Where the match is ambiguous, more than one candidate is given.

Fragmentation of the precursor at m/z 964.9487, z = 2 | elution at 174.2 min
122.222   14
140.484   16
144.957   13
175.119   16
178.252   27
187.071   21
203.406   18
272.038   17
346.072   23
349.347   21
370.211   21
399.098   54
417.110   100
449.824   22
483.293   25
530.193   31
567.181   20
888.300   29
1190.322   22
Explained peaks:
b4: 417.110
b4-18: 399.098
b5: 530.193
b9: 888.300
b3: 346.072
internal LGAQ: 370.211
internal DA: 187.071
ID: C(pyrocam)DSALDDAGLGAQLIDAQI, probability 0.40 or anything else, probability 0.60
Observed mass: 1927.883 Da

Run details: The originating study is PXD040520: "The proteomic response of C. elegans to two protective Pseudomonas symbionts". In terms of species, the sample is from Caenorhabditis elegans. About 1,500 worms per replicate were lysed with SDS/guanidinium buffer, sonicated with glass beads, reduced, alkylated and digested by SP3. Label-free DDA HCD nanoLC-MS/MS used a 2 h gradient on a 50 cm C18 column with an Orbitrap Fusion Lumos. Recorded for this sample: material: whole body; genotype: wild type; treatment: Pseudomonas lurida MYb11; time: 12 h post L4 (young adult); medium: peptone-free medium plates. The protease here was trypsin. Acquisition: HCD on Orbitrap Fusion Lumos.